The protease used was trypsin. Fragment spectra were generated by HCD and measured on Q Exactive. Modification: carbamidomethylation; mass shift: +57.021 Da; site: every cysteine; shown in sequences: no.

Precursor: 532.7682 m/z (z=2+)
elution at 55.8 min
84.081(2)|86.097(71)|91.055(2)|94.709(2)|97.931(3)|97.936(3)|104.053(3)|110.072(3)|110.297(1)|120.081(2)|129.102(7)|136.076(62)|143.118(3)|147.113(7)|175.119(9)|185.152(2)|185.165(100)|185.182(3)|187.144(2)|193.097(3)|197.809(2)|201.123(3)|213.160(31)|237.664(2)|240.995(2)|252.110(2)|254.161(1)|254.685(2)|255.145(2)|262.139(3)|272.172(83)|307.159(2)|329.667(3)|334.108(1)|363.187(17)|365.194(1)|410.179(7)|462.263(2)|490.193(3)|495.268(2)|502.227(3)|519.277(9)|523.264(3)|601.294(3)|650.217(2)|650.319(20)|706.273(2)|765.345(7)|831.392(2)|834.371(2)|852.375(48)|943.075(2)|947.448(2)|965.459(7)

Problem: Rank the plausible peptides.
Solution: VLLDNM[Oxidation]ESK
Est. probability: 95%

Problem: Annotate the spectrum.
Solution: 84.081 K-NH3 immonium; 86.097 L/I immonium; 104.053 M immonium; 129.102 y1-H2O; 147.113 y1; 185.165 a2; 213.160 b2; 363.187 y3; 490.193 internal LDNM[Oxidation]; 831.392 b7; 834.371 y7-H2O; 852.375 y7; 947.448 y8-H2O; 965.459 y8

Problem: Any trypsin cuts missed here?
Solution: None present.